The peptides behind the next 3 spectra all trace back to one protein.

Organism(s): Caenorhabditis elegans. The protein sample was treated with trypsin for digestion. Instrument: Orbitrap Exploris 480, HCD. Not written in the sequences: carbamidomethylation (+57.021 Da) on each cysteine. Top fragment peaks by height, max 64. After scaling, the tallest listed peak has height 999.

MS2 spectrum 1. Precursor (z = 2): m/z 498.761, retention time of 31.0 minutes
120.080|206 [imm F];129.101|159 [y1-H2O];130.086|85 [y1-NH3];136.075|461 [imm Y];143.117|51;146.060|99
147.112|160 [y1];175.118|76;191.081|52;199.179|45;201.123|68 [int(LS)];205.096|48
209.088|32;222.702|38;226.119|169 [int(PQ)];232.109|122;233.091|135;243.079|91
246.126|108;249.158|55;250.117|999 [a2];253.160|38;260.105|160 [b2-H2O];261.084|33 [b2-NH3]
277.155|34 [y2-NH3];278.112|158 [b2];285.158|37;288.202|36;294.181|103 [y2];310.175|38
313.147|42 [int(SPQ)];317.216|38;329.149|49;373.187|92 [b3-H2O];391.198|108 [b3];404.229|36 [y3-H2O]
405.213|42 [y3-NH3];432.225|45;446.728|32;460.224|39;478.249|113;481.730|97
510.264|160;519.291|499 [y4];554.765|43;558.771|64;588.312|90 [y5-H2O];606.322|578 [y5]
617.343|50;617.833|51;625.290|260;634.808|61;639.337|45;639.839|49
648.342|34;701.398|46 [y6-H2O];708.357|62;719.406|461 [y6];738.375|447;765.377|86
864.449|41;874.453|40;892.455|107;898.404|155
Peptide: NYLSPQFK
Certainty: confident
Next best: none close

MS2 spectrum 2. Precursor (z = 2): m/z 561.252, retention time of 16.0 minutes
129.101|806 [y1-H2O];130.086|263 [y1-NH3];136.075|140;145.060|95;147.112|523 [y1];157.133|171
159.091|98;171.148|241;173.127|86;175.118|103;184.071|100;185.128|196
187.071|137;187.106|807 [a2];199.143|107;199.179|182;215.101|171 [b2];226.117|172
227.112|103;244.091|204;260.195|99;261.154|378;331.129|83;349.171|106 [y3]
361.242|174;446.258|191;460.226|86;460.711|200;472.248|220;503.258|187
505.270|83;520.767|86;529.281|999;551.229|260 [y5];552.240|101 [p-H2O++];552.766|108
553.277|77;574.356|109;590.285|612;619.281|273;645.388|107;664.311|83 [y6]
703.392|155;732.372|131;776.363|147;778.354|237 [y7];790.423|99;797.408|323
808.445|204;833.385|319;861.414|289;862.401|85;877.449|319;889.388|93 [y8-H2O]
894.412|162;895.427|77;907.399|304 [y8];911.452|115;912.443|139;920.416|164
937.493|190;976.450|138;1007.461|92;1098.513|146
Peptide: DVENLSDSDK
Certainty: confident
Next best: none close

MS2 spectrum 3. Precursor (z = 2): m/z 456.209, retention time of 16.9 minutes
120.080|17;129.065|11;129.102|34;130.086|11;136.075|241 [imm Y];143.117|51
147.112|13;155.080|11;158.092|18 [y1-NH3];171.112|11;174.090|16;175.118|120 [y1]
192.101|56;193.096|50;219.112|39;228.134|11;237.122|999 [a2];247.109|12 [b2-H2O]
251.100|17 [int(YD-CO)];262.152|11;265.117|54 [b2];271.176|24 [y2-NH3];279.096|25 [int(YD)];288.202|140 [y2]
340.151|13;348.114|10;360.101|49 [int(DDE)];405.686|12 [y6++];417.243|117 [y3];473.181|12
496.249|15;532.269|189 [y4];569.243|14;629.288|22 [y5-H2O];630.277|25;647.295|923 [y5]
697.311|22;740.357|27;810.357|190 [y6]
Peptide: TYDDEIR
Certainty: confident
Next best: none close

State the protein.
UDP-Glucose Glycoprotein glucosylTransferase (uggt-1, Q9GPA0).

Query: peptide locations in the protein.
DVENLSDSDK (683-692), NYLSPQFK (1239-1246), TYDDEIR (1461-1467).

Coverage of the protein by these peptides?
Sequence coverage is 2% (25 of 1493 residues).